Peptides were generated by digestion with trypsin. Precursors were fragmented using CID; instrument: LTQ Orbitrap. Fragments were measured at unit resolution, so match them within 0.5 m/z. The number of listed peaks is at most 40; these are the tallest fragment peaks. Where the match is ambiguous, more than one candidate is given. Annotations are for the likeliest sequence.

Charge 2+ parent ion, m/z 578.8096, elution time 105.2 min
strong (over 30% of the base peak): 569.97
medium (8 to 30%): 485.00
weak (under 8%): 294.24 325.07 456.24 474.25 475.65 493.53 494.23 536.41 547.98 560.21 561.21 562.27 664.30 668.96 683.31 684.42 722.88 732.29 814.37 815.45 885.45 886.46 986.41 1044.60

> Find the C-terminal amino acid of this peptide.
Lysine, i.e. K.

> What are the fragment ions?
456.24 (b5-18) | 474.25 (b5) | 485.00 (y8-18(2+)) | 536.41 (y4) | 569.97 (prec-18(2+)) | 683.31 (y5) | 684.42 (y5 iso1) | 814.37 (y6) | 815.45 (y6 iso1) | 885.45 (y7) | 886.46 (y7 iso1) | 986.41 (y8)

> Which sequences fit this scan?
IGTAMFEIFK [almost certain]

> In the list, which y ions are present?
y4, y5, y6, y7 and y8.

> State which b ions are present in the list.
b5.